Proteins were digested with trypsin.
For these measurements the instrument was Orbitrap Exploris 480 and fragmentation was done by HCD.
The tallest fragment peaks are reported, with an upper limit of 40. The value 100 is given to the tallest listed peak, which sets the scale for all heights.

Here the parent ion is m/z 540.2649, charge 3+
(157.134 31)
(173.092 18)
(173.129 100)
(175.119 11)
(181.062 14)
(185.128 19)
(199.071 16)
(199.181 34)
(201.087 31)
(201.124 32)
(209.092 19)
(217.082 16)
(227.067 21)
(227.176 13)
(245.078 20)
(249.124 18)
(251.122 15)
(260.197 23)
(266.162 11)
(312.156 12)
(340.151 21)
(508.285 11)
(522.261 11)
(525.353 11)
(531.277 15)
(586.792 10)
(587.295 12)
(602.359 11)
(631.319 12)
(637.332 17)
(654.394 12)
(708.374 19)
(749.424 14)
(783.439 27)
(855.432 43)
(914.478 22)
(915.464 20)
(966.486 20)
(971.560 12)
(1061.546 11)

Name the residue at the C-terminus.
Lysine (K)

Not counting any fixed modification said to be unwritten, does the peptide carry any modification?
None.

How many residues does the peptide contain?
It has 13 residues.

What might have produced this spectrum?
EDLAEFMEEHKIK
Confidence: confident, 99%

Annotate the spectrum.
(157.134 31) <n/a>
(173.092 18) <n/a>
(173.129 100) <n/a>
(175.119 11) <n/a>
(181.062 14) <n/a>
(185.128 19) <n/a>
(199.071 16) <n/a>
(199.181 34) <n/a>
(201.087 31) <n/a>
(201.124 32) <n/a>
(209.092 19) <n/a>
(217.082 16) <a(2)>
(227.067 21) <b(2)-H2O>
(227.176 13) <n/a>
(245.078 20) <b(2)>
(249.124 18) <n/a>
(251.122 15) <n/a>
(260.197 23) <y(2)>
(266.162 11) <n/a>
(312.156 12) <n/a>
(340.151 21) <b(3)-H2O>
(508.285 11) <n/a>
(522.261 11) <n/a>
(525.353 11) <y(4)>
(531.277 15) <y(8)²⁺>
(586.792 10) <y(9)-H2O²⁺>
(587.295 12) <y(9)-H2O²⁺ iso1>
(602.359 11) <n/a>
(631.319 12) <y(10)²⁺>
(637.332 17) <n/a>
(654.394 12) <y(5)>
(708.374 19) <n/a>
(749.424 14) <n/a>
(783.439 27) <y(6)>
(855.432 43) <n/a>
(914.478 22) <y(7)>
(915.464 20) <n/a>
(966.486 20) <n/a>
(971.560 12) <n/a>
(1061.546 11) <y(8)>

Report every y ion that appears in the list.
y2, y4, y5, y6, y7, y8 and y10.

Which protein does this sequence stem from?
Heat shock protein 83 (Hsp83, Q9BLC5), residues 187 to 199; number of other genes with the same peptide: 1.

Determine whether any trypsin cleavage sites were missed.
1, after K11.

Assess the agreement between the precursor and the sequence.
theoretical_mz=540.2642; error=+1.2 ppm.